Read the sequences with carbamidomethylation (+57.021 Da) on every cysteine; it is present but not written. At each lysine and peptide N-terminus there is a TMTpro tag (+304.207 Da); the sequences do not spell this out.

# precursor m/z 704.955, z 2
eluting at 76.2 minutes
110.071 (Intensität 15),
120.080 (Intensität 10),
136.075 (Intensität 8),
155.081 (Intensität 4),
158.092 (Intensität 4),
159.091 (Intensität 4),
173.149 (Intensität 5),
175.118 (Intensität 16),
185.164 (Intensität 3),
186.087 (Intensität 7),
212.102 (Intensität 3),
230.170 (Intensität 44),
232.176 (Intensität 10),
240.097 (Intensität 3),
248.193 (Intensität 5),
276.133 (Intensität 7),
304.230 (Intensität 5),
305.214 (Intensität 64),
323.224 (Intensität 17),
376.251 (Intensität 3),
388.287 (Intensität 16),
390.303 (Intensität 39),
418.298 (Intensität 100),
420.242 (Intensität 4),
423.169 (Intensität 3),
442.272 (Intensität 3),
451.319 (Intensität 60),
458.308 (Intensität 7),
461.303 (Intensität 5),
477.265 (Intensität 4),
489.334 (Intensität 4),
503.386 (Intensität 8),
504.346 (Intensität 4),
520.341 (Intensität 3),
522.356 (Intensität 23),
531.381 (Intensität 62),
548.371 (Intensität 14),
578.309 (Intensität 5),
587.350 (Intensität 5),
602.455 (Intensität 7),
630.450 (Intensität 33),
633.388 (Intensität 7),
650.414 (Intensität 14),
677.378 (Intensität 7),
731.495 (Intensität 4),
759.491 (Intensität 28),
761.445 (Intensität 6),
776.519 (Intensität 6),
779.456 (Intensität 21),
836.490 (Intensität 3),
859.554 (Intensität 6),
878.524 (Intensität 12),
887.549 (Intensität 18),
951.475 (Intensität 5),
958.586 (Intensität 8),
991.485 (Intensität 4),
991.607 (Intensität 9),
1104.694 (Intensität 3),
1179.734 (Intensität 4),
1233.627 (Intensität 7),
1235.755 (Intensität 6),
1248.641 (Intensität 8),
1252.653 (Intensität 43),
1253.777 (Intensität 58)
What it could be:
  LLVEQAK (very strong, 99%)
Mods: only the fixed ones | Formula: C52[13C]14H115N11[15N]4O17 | Calculated monoisotopic mass: 1407.8946 Da | Share of listed intensity explained: 57% | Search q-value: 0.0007 | Source protein: Dual E2 ubiquitin-conjugating enzyme/E3 ubiquitin-protein ligase BIRC6 (Birc6, O88738) | Protein positions: 2294-2300 | Species: Mus musculus
Matched peaks: cleaved tag (305.214), a1 (390.303), b1 (418.298), y1 (451.319), a2 (503.386), y2-H2O (504.346), y2 (522.356), b2 (531.381), a3 (602.455), b3 (630.450), y3-NH3 (633.388), y3 (650.414), a4 (731.495), b4 (759.491), y4-H2O (761.445), y4 (779.456), a5 (859.554), y5 (878.524), b5 (887.549), b6 (958.586), y6 (991.607)
Apparently also in the isolation window: IMSGEEVLAR/2 at m/z 704.89, with y1 (175.118), y4 (458.308), y5 (587.350), b6 (951.475), y9 (991.485)

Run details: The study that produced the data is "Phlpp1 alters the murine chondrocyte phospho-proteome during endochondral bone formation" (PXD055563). The specimen is from Mus musculus. Sample conditions: material: chondrocytes; extract: total protein (unenriched); fraction: 01. Digest: trypsin. Spectrometer: Orbitrap Fusion Lumos.